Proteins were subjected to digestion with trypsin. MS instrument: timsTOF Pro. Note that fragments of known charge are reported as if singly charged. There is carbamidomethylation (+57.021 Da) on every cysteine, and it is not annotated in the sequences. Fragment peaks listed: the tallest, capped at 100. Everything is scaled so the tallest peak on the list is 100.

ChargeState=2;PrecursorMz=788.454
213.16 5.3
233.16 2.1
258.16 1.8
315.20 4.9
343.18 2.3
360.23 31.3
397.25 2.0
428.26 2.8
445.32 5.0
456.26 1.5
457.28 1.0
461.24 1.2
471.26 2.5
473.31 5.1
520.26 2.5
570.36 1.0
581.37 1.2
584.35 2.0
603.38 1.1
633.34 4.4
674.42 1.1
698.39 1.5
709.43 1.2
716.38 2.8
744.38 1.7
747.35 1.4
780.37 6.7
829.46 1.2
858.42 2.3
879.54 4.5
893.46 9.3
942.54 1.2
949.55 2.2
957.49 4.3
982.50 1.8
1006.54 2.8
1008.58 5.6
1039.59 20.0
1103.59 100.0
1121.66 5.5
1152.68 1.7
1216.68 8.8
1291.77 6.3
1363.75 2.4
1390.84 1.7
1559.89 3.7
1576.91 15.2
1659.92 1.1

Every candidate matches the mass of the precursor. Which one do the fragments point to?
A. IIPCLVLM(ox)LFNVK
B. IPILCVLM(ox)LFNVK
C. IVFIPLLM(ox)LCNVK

C

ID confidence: very strong
Peak annotations:
y4: 520.26
y5: 633.34
y6: 780.37
y7: 893.46
y8: 1006.54
y9: 1103.59
y11: 1363.75
b2: 213.16
b3: 360.23
b4: 473.31
b5: 570.36
b10: 1216.68
y6-64: 716.38
y7-64: 829.46
y8-64: 942.54
y9-64: 1039.59
y10-64: 1152.68
a4: 445.32
int(VFIP): 457.28
int(PLLM(ox)): 471.26
int(PLLM(ox)L): 584.35
int(PLLM(ox)LC): 744.38